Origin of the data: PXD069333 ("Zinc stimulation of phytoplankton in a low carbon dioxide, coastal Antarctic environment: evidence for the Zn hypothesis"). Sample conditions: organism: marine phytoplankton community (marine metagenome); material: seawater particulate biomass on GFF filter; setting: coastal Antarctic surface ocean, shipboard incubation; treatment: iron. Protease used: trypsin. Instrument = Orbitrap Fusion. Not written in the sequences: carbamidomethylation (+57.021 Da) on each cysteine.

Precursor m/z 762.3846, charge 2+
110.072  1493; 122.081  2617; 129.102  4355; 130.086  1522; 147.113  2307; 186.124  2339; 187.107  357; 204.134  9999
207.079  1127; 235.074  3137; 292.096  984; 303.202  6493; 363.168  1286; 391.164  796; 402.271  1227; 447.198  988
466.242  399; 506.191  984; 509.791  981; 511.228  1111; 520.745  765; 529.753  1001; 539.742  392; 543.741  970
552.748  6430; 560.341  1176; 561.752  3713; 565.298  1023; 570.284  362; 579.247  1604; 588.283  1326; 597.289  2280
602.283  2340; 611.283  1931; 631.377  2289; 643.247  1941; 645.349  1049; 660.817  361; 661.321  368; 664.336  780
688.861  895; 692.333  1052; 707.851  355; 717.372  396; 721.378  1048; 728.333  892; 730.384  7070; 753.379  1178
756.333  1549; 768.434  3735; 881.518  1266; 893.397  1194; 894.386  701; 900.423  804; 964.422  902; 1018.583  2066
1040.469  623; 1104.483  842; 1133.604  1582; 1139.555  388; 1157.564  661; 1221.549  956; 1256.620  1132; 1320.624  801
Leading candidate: M(ox)SGVDHIHAGTVVGK
Confidence: 0.99
Calculated mass: 1522.7562 Da
Share of listed intensity explained: 82%
Bond coverage: 14 of 14
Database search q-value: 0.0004
Observed mass: 1522.755 Da
Stretches of unproven order: none
Assignments:
imm H: 110.072
y1-H2O: 129.102
y1-NH3: 130.086
y1: 147.113
y2-H2O: 186.124
y2-NH3: 187.107
y2: 204.134
a2: 207.079
b2: 235.074
b3: 292.096
y3: 303.202
a4: 363.168
b4: 391.164
y4: 402.271
b8++: 447.198
b5: 506.191
y10++: 509.791
b10++: 511.228
b11-H2O++: 552.748
y6: 560.341
b11++: 561.752
b6-CH4SO: 579.247
b12-H2O++: 602.283
b12++: 611.283
y7: 631.377
b6: 643.247
y13++: 645.349
b13++: 660.817
b13++ isotope: 661.321
y14++: 688.861
b7-CH4SO: 692.333
precursor-CH4SO++: 730.384
precursor-H2O++: 753.379
b7: 756.333
y8: 768.434
y9: 881.518
b8: 893.397
b9: 964.422
y10: 1018.583
b11-H2O: 1104.483
y11: 1133.604
b12-CH4SO: 1157.564
b13: 1320.624